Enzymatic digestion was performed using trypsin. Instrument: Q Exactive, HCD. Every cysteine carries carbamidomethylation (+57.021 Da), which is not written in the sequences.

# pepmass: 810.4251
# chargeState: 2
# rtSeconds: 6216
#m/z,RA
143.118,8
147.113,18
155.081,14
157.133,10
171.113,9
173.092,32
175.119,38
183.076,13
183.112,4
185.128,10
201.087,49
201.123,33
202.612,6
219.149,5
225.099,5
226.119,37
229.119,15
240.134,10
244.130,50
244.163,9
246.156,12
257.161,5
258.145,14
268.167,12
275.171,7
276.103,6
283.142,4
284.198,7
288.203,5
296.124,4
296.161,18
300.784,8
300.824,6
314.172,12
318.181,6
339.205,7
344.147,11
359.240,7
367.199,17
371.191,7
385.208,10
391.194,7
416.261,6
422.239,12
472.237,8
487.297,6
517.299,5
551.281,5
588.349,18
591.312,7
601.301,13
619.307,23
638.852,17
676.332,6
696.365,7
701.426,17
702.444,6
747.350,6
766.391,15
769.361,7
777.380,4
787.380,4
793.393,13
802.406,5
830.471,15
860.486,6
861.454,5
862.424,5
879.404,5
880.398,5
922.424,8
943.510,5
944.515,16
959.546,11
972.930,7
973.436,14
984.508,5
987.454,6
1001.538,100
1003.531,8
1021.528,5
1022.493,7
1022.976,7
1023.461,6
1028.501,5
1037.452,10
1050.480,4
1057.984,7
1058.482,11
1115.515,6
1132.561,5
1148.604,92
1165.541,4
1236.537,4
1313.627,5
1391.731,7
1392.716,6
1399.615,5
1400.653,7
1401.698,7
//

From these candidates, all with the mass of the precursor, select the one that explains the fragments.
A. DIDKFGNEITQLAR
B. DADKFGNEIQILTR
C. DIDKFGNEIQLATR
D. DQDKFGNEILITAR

DIDKFGNEITQLAR, choice A. Matched ions (b and y): 18 for A, 1 for B, 15 for C and 2 for D.

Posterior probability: 0.99
Ions assigned: y1 175.119, a2 201.123, b2 229.119, y2 246.156, b3 344.147, y3 359.240, b4 472.237, y4 487.297, y5 588.349, a5 591.312, b5-H2O 601.301, b5 619.307, y11 2+ 638.852, b6 676.332, y12 2+ 696.365, y6 701.426, y7 830.471, y8 944.515, y9-NH3 984.508, y9 1001.538, y10 1148.604, y12 1391.731